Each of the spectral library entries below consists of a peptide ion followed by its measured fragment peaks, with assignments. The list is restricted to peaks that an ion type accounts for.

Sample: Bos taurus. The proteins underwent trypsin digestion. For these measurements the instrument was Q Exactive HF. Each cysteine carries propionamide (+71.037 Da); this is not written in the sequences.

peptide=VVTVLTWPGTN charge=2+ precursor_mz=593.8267
86.097 624 imm(L/I)
87.055 70 imm(N)
133.061 289 y1
155.082 89 int. PG
159.092 121 imm(W)
171.149 748 a2
173.128 163 int. VT-CO
199.144 999 b2
201.123 174 int. VT
234.108 89 y2
256.130 122 int. PGT
282.181 154 b3-H2O
300.192 115 b3
370.173 340 y4-H2O
371.159 125 y4-NH3
381.249 98 b4-H2O
388.182 603 y4
574.258 155 y5
Confidence: confident

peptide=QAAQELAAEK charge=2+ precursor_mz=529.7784
84.045 243 imm(E-H2O)
84.081 427 imm(K-NH3)
86.097 450 imm(L/I)
101.071 335 a1
102.055 155 imm(E)
129.102 552 y1-H2O
130.086 360 y1-NH3
147.113 581 y1
172.108 243 a2
182.092 168 b2-H2O
200.103 393 b2
258.144 139 y2-H2O
271.141 254 b3
276.156 251 y2
347.191 195 y3
382.172 144 b4-NH3
385.706 138 y7-H2O^2
418.231 192 y4
510.225 121 b5-H2O
520.773 999 p-H2O^2
660.353 246 y6
771.392 166 y7-NH3
788.422 122 y7
859.449 184 y8
Confidence: confident

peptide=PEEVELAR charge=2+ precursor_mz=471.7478
70.066 999 imm(P)
72.081 73 imm(V)
86.097 126 imm(L/I)
102.055 27 imm(E)
158.093 19 y1-NH3
175.119 104 y1
199.108 358 a2
227.102 283 b2
246.156 29 y2
259.093 14 int. EE
342.210 13 y3-NH3
356.145 134 b3
358.160 18 int. EEV
359.240 77 y3
427.218 18 a4
455.213 19 b4
462.743 31 p-H2O^2
488.283 135 y4
587.350 168 y5
698.381 40 y6-H2O
716.393 322 y6
827.423 35 y7-H2O
845.434 204 y7
Confidence: confident

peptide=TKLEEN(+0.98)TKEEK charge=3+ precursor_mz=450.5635
102.055 127 imm(E)
129.102 999 y1-H2O
130.087 73 y1-NH3
147.113 225 y1
230.150 115 b2
258.146 87 y2-H2O
276.160 52 y2
317.674 412 y5^2
375.186 53 y6^2
387.184 55 y3-H2O
405.201 61 y3
416.884 70 y10^3
504.234 63 y8^2
560.768 202 y9^2
634.342 67 y5
716.348 56 b6
878.409 76 y7
1007.450 53 y8
Confidence: confident